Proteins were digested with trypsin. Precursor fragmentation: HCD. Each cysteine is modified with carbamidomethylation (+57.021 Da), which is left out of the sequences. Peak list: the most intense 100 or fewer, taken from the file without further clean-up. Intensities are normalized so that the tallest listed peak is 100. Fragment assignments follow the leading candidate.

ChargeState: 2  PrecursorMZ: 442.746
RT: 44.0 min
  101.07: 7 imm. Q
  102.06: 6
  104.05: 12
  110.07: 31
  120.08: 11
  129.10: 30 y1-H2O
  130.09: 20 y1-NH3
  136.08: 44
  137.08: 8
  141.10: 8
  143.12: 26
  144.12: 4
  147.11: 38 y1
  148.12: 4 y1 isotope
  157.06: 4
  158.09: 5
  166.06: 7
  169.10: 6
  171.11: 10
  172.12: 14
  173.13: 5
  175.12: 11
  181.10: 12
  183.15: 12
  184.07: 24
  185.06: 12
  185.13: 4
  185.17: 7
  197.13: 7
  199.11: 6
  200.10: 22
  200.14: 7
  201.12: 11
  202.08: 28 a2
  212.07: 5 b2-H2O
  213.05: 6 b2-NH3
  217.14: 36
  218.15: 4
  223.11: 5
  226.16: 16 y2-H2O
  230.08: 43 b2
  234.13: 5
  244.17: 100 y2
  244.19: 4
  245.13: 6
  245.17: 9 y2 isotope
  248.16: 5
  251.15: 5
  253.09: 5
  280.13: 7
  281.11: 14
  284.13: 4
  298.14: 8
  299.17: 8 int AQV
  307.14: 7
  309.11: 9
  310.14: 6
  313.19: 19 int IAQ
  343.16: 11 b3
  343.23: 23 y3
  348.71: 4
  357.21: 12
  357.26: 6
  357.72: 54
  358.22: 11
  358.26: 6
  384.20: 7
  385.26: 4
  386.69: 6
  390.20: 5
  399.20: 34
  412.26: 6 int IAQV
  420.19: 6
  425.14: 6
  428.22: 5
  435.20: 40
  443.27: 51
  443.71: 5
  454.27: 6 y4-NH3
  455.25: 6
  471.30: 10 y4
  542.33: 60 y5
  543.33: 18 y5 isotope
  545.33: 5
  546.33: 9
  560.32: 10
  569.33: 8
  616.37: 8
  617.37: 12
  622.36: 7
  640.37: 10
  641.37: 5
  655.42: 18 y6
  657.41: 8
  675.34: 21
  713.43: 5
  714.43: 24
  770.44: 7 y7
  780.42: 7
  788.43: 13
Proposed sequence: NDIAQVPK
Match probability: 99%
Elemental formula: C38H65N11O13 | Calculated monoisotopic mass: 883.4763 Da | Matched intensity: 36% | Bonds covered: 7 of 7 | Residues the ladder does not order: none